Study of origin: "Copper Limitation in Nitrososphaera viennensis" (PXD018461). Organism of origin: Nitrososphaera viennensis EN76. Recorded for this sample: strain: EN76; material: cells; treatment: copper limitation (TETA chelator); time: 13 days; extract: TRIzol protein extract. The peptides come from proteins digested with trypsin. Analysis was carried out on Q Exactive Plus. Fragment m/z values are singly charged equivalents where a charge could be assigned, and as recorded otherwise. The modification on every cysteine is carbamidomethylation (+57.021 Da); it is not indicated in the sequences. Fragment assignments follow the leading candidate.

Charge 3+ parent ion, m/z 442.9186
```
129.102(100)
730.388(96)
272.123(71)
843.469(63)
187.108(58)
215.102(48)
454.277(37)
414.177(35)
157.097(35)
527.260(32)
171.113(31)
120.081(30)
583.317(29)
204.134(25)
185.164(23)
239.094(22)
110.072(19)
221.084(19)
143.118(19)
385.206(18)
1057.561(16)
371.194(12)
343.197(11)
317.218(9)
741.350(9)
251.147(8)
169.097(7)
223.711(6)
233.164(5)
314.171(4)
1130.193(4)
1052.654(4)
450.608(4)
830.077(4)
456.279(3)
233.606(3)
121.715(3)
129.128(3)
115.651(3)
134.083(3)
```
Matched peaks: 204.134 (y2) | 317.218 (y3) | 454.277 (y4) | 583.317 (y5) | 730.388 (y6) | 843.469 (y7) | 1057.561 (y9) | 171.113 (b2) | 385.206 (b4) | 129.102 (y1-H2O) | 187.108 (y2-NH3) | 143.118 (a2) | 157.097 (int. GV) | 215.102 (int. VD) | 251.147 (int. HI) | 272.123 (int. GVD) | 314.171 (int. VDV) | 371.194 (int. GVDV) | 414.177 (int. FEH) | 527.260 (int. IFEH) | 110.072 (immonium H) | 120.081 (immonium F)
Ranked matches:
#1 LGVDVIFEHIGK, firm
Molecular formula: C62H99N15O17
Precursor mass error: -0.3 ppm
Share of listed intensity explained: 86%
Bonds covered: 9 of 11
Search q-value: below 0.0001
Protein match: Putative NAD-dependent alcohol dehydrogenase (NVIE_018980, A0A060HSL0)
Residues: 255-266